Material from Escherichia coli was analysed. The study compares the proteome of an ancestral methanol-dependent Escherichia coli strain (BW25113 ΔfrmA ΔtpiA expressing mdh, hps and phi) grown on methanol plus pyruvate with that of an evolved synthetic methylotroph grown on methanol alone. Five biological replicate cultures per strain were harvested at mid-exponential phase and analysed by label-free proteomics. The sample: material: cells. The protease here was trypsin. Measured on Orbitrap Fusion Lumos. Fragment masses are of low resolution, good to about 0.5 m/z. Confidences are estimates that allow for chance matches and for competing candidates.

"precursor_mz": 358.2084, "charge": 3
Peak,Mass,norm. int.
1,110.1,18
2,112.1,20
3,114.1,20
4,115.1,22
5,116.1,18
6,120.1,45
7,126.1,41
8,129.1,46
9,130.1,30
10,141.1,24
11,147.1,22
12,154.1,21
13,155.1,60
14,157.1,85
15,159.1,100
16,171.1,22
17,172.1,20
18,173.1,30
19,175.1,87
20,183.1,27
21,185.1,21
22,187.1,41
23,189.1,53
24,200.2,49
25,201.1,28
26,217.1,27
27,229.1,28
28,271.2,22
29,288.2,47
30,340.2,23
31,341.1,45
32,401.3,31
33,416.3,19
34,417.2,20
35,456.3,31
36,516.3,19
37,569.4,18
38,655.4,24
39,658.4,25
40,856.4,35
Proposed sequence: SEAIRDILR
Match probability: 99%
Modified residues: none | Formula: C45H81N15O15 | Monoisotopic mass: 1071.6037 Da | Precursor mass error: -0.3 ppm | Bond coverage: 3 of 8 | Protein: Nickel-responsive regulator (nikR, P0A6Z8) | Residues: 29-37 | Observed mass: 1071.603 Da | Order not fixed by the main ion series: S1-E2, A3-R5, D6-L8
Explained peaks: 175.1 -> y1, 516.3 -> y4, 856.4 -> y7, 217.1 -> b2, 157.1 -> y1-H2O, 271.2 -> y2-NH3, 189.1 -> a2, 288.2 -> y2 or b3, 401.3 -> y3 or b4, 655.4 -> b6-NH3 or y5-NH3